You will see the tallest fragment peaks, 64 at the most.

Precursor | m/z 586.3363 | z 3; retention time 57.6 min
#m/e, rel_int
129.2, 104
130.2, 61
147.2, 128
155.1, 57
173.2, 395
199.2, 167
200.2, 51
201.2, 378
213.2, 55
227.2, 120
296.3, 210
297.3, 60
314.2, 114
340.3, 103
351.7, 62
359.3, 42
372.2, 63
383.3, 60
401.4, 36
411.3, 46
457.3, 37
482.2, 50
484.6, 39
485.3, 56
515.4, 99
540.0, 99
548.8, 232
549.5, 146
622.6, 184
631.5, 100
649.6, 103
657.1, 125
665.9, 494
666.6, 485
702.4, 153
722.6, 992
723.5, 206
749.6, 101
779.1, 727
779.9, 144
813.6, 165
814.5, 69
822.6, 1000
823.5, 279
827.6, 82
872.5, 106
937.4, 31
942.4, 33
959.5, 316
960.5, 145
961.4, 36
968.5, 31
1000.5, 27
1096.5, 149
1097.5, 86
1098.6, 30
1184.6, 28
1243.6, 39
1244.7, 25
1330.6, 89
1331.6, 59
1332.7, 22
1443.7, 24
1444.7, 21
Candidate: LSIISFHSLEDRIVK (very high, 99%)
Modifications: none
Chemical formula: C80H133N21O23
Mass error: -0.7 ppm
Explained intensity: 68%
Bonds covered: 11 of 14
Peak assignments: y1 +K 147.2, y3 +IV 359.3, y4 +R 515.4, y7 +LED 872.5, y8 +S 959.5, y9 +H 1096.5, y10 +F 1243.6, y10++ 622.6, y11 +S 1330.6, y11++ 665.9, y12 +I 1443.7, y12++ 722.6, y12+++ 482.2, y13++ +I 779.1, y14++ +S 822.6, b2 +LS 201.2, b3 +I 314.2, y1-H2O 129.2, y8-NH3 942.4, y9-H2O++ 540.0, y11-H2O++ 657.1, y14-H2O++ 813.6, b3-H2O 296.3, a2 173.2, y9++ or y14+++ 548.8, y8 isotope 960.5, y9 isotope 1097.5, y10 isotope 1244.7, y11 isotope 1331.6, y12 isotope 1444.7

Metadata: Protease used: trypsin. Spectra were acquired by HCD fragmentation; the instrument was Orbitrap Fusion. Fragment tolerance: 0.5 m/z.